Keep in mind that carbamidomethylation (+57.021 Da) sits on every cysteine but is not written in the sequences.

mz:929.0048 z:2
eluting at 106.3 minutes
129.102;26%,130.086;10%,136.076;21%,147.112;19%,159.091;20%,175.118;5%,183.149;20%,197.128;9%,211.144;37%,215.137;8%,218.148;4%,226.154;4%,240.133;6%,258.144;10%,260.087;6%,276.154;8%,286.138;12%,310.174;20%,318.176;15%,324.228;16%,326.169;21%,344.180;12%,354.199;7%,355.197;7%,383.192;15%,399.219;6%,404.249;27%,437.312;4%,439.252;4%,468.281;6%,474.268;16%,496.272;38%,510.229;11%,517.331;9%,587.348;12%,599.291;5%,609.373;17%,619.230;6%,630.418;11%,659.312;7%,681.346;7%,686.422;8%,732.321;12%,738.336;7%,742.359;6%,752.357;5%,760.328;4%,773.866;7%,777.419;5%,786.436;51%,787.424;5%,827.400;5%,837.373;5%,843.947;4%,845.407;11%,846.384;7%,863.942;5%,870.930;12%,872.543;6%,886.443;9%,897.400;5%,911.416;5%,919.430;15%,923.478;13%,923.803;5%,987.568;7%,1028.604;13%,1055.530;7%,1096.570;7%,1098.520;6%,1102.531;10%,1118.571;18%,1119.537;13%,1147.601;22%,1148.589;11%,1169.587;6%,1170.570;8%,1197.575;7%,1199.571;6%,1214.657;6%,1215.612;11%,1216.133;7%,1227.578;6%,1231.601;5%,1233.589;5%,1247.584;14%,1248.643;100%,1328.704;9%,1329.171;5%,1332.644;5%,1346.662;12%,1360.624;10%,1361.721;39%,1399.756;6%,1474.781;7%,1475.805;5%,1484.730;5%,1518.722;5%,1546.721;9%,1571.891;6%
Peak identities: y1 (147.112), y2 (276.154), y3 (404.249), y4 (517.331), y5 (630.418), y7 (872.543), y8 (987.568), y9 (1147.601), y10 (1248.643), y11 (1361.721), y13++ (786.436), y14++ (843.947), b3 (286.138), b4 (383.192), b5 (496.272), b11 (1227.578), y1-H2O (129.102), y1-NH3 (130.086), y10-NH3 (1231.601), y13-H2O++ (777.419), y15-NH3++ (863.942), a3 (258.144), a4 (355.197), a5 (468.281), int(PLI) (324.228), int(DPL) (326.169), int(DPLI) (439.252)
Best hit: IGDPLITCDLELIKEK
Match probability: 99%
Mods: only the fixed ones
Calculated mass: 1855.9965 Da
Mass error: -0.8 ppm
Share of listed intensity explained: 42%
Cleavages seen: 13 of 15
Protein: Phosphotransferase system enzyme IIA component (BATR1942_08975, A0ABM5LXX6)
Location: 113-128
Taxon: Bacillus atrophaeus
Neutral mass: 1855.995 Da
Likely interfering peptide: ITEIANNAGATIVIGVGGGK, charge 2, m/z 928.02; its peaks: b2 (215.137), y4 (318.176), b3 (344.180), y6 (474.268), y7 (587.348), y12 (1028.604)

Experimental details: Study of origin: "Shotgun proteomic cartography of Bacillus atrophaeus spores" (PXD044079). Source organism: Bacillus atrophaeus ATCC 9372. The sample: strain: ATCC 9372; material: spores; extract: SDS-PAGE single band, trypsin digest. The enzyme used for digestion was trypsin. Instrument | Q Exactive HF.